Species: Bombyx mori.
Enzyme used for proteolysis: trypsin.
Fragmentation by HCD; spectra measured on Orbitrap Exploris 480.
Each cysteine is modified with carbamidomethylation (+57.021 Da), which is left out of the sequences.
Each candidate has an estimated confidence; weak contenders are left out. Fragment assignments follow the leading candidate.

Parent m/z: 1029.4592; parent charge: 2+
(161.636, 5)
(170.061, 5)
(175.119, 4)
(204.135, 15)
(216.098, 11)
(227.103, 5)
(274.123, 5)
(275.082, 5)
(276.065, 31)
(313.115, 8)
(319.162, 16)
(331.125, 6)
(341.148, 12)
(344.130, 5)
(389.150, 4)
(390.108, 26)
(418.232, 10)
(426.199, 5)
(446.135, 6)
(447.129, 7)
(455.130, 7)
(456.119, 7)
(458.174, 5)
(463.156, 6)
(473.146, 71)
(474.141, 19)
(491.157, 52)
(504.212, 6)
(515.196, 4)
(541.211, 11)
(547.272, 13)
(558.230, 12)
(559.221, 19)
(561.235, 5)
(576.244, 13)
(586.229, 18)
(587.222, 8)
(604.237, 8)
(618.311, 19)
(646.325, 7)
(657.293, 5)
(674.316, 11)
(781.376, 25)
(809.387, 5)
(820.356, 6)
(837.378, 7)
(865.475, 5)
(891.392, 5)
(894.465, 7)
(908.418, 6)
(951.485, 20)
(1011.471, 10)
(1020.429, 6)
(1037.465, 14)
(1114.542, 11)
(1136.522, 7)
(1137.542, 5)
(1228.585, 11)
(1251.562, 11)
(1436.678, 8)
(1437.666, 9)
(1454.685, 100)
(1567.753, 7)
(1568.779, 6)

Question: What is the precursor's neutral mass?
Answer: In daltons, 2056.904, from (m/z − 1.00728) × 2.

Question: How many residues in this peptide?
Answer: Residue count: 18.

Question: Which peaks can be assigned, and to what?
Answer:
  204.135 y2
  319.162 y3
  418.232 y4
  547.272 y5
  618.311 y6
  781.376 y7
  894.465 y8
  951.485 y9
  1114.542 y10
  1228.585 y11
  1454.685 y13
  1567.753 y14
  276.065 b2
  390.108 b3
  491.157 b4
  604.237 b5
  1436.678 y13-18
  1437.666 y13-17
  473.146 b4-18
  586.229 b5-18
  587.222 b5-17
  576.244 a5
  216.098 internal NT
  227.103 internal PE
  313.115 internal DNT-18
  331.125 internal DNT
  341.148 internal PEN
  504.212 internal PENY
  561.235 internal PENYG
  674.316 internal PENYGL

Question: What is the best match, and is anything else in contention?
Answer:
  CDNTLPENYGLYAEVDGK (prob. 99%)

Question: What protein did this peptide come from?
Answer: Translocon-associated protein subunit delta (A0A8R2ALC6), residues 54 to 71.